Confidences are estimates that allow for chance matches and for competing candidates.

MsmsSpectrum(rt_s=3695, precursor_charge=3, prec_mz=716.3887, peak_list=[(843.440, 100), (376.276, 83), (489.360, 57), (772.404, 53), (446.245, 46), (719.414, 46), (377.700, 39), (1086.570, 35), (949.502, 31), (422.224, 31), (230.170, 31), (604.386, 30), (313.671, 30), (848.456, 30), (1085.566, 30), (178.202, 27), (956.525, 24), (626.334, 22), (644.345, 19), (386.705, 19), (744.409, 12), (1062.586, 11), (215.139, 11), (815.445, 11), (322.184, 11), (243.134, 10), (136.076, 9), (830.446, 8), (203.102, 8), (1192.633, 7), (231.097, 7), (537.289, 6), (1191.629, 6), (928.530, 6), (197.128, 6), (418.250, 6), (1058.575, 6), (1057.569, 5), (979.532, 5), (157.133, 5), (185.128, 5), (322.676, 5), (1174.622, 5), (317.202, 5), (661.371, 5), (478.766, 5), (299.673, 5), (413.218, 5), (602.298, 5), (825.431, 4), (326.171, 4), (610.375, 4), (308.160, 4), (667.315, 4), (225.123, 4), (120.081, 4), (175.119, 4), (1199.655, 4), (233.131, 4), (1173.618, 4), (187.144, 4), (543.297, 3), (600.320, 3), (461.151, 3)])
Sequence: (tmt)-SEPTQALELTEDDIK(tmt) 0.99
Mods: a TMT 6/10/11-plex tag on the N-terminus and a TMT 6/10/11-plex tag on K15
Calculated mass: 2146.1411 Da
Precursor mass error: +1.5 ppm
Share of listed intensity explained: 77%
Backbone bonds with an ion: 14 of 14
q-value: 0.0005
Source protein: Thioredoxin-like protein 1 (Txnl1, Q8CDN6)
Neutral mass: 2146.144 Da
Residues whose order the peaks leave open: none
Labelled peaks: AL-CO internal 157.133, AL internal 185.128, LT-CO internal 187.144, LT-H2O internal 197.128, TE-CO internal 203.102, LT internal 215.139, LE-H2O internal 225.123, cleaved tag 230.170, TE internal 231.097, LE internal 243.134, b(1) 317.202, y(1) 376.276, a(2) 418.250, b(2) 446.245, TEDD internal 461.151, y(2) 489.360, b(3) 543.297, y(3) 604.386, b(4)-H2O 626.334, b(4) 644.345, y(4) 719.414, a(5) 744.409, b(5) 772.404, a(6) 815.445, b(6)-H2O 825.431, y(5)-H2O 830.446, b(6) 843.440, y(5) 848.456, a(7) 928.530, y(6) 949.502, b(7) 956.525, a(8) 1057.569, a(8) 13C 1058.575, y(7) 1062.586, b(8) 1085.566, b(8) 13C 1086.570, y(8)-H2O 1173.618, y(8)-H2O 13C 1174.622, y(8) 1191.629, y(8) 13C 1192.633

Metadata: Sample: Mus musculus. Peptides were generated by digestion with trypsin. Fragmentation: HCD; instrument: Orbitrap Fusion Lumos.